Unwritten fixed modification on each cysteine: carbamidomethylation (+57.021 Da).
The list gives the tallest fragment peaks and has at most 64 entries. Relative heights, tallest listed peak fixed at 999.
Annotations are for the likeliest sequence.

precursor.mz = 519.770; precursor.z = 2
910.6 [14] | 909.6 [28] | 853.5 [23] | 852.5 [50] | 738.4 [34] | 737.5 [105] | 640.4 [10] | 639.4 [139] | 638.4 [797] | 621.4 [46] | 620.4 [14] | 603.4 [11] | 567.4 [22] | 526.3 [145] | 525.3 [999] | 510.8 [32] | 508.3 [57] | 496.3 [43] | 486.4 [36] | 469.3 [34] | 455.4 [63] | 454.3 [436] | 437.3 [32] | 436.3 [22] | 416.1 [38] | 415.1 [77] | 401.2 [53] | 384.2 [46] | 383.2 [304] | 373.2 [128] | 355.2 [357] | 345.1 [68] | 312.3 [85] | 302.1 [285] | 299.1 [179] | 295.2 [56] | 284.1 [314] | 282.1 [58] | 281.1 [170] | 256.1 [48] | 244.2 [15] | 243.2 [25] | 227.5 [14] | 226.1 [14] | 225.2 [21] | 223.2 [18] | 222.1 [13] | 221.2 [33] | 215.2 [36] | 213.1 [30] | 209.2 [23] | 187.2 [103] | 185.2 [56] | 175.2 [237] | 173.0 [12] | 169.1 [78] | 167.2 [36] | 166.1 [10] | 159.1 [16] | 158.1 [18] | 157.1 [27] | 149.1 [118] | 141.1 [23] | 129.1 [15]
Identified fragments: 157.1 y1-H2O, 169.1 b2-H2O, 175.2 y1, 187.2 b2, 284.1 b3-H2O, 295.2 y2-NH3, 302.1 b3, 312.3 y2, 373.2 a4, 383.2 y3, 401.2 b4, 436.3 y4-H2O, 437.3 y4-NH3, 454.3 y4, 496.3 b5-H2O, 508.3 y5-NH3, 510.8 parent-H2O(2+), 525.3 y5, 526.3 y5 M+1, 567.4 b6-H2O, 621.4 y6-NH3, 638.4 y6, 639.4 y6 M+1, 737.5 y7, 738.4 y7 M+1, 852.5 y8, 853.5 y8 M+1, 909.6 y9, 910.6 y9 M+1
Top hit: EGDVLAAAHR [very strong, 99%]
Theoretical neutral mass: 1037.5254 Da | Backbone bonds with an ion: 9 of 9 | Protein's organism: Mycolicibacterium smegmatis | Order taken from the database: none

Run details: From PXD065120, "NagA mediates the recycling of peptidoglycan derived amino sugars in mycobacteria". Source species: Mycolicibacterium smegmatis. Sample details: material: whole cells; medium: Middlebrook 7H9; time: mid-exponential phase (OD600 0.8); genotype: wild type. Digest: trypsin. Which instrument? Orbitrap Fusion. Fragment masses are of low resolution, good to about 0.5 m/z.